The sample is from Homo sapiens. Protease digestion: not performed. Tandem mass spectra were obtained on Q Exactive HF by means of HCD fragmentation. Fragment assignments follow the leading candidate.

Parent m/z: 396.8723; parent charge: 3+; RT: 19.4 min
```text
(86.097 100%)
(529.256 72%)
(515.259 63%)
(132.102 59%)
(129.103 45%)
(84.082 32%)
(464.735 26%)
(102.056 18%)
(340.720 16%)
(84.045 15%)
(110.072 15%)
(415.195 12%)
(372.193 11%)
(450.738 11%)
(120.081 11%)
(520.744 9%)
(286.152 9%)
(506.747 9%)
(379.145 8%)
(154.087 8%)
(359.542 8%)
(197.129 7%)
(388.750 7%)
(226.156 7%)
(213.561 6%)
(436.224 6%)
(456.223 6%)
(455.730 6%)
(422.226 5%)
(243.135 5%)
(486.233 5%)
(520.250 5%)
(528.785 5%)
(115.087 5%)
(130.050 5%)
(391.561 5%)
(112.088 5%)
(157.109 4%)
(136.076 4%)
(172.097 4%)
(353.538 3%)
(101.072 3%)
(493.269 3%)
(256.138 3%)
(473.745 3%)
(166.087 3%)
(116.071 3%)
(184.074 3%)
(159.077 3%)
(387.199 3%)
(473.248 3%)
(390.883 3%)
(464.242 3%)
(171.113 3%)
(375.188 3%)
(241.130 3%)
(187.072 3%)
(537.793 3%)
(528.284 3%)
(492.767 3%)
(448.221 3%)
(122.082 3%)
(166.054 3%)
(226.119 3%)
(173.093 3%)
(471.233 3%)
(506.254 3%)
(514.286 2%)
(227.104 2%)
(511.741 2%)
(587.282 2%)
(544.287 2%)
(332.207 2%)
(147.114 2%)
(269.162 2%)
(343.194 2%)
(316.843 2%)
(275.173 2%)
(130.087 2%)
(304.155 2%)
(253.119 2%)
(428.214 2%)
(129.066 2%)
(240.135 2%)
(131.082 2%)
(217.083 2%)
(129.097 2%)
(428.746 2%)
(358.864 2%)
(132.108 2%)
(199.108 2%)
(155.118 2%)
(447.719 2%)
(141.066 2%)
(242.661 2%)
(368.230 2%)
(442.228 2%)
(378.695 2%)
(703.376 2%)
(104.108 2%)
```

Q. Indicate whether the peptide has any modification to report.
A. None to report.

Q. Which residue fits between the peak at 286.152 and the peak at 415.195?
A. A difference of 129.043 is observed; it matches glutamate (E), residue mass 129.043.

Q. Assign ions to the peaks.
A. 86.097 [Imm-L/I], 529.256 [b9++], 132.102 [y1], 464.735 [b8++], 102.056 [Imm-E], 84.045 [Imm-E-H2O], 415.195 [b3], 372.193 [b6++], 520.744 [b9-NH3++], 286.152 [b2], 436.224 [b7++], 456.223 [b8-NH3++], 455.730 [b8-H2O++], 243.135 [y2-H2O], 486.233 [b4], 520.250 [b9-H2O++], 112.088 [Imm-R-NH3], 101.072 [Imm-Q], 159.077 [int(GE-CO)], 387.199 [a3], 187.072 [int(GE)], 173.093 [int(AT)], 471.233 [int(RQGE)], 587.282 [b5], 428.214 [y4-H2O], 703.376 [y6]

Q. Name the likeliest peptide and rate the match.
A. REEATRQGEL [99%]

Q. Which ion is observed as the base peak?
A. m/z 86.097 is Imm-L/I: the immonium ion of leucine or isoleucine.

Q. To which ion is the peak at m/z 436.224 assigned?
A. That peak, m/z 436.224, is b7++: the first 7 residues (REEATRQ), charge 2+.

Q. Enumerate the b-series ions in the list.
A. b2, b3, b4, b5, b6, b7, b8 and b9.